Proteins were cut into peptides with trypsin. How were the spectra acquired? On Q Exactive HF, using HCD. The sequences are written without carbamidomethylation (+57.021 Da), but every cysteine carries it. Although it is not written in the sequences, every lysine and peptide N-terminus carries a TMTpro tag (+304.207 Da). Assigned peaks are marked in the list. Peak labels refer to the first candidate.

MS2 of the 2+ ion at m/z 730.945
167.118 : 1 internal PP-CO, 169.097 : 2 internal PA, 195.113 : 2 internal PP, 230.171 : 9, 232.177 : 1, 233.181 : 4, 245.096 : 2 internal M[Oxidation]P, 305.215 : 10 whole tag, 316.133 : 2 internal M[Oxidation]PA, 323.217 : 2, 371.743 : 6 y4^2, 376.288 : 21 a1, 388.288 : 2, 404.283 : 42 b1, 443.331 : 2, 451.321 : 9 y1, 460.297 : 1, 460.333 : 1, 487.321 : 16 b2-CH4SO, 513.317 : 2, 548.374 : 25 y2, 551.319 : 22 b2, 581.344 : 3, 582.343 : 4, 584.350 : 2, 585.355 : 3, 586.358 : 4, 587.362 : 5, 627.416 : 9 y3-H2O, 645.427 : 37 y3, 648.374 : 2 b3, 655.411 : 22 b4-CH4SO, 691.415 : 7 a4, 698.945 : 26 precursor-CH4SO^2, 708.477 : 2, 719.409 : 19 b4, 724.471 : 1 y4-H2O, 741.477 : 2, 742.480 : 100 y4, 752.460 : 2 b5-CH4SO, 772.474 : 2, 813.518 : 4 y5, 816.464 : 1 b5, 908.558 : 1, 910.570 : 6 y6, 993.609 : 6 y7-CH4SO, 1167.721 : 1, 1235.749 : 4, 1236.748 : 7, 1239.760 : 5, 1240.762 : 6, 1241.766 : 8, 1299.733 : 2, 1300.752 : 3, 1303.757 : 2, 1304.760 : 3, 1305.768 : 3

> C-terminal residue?
That is lysine (K).

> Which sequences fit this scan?
VM[Oxidation]PAPPPK (prob. 99%)

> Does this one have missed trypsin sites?
Missed sites: 0.

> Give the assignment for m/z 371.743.
m/z: 371.743 | Ion: y4^2 | Description: the last 4 residues (PPPK), charge 2+

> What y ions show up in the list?
y1, y2, y3, y4, y5 and y6.